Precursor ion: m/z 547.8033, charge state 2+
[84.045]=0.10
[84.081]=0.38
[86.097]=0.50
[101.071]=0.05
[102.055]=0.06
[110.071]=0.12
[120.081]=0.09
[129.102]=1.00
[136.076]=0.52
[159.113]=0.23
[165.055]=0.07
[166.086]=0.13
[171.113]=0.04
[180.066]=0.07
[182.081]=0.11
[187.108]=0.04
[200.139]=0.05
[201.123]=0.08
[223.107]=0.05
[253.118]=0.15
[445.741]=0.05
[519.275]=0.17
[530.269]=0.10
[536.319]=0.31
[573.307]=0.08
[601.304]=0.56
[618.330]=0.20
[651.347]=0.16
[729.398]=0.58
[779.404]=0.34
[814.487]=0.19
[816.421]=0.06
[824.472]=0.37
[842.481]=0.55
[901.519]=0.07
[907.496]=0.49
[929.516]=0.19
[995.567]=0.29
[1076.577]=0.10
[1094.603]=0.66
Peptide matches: {"RQSGTAKISF": 0.99}
Mods: none; Formula: C47H79N15O15; Precursor mass error: +3.7 ppm; Explained intensity: 44%; Cleavages seen: 5 of 9; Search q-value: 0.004; Stretches of unproven order: R1-T5
Assignments: b7 = 729.398 | b6 = 601.304 | b8 = 842.481 | immonium L/I = 86.097 | immonium K-NH3 = 84.081 | b8-H2O = 824.472 | b9 = 929.516 | a8 = 814.487 | y2 = 253.118 | y1 = 166.086 | b5 = 530.269 | immonium Q-NH3 = 84.045 | immonium F = 120.081 | a6 = 573.307 | a9 = 901.519 | immonium Q = 101.071

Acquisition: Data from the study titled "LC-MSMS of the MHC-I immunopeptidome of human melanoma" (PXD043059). Species of origin: Homo sapiens. Conditions of this sample: extract: MHC class I immunoprecipitated peptides. No digest: the peptides were measured without adding a protease. Which instrument? orbitrap.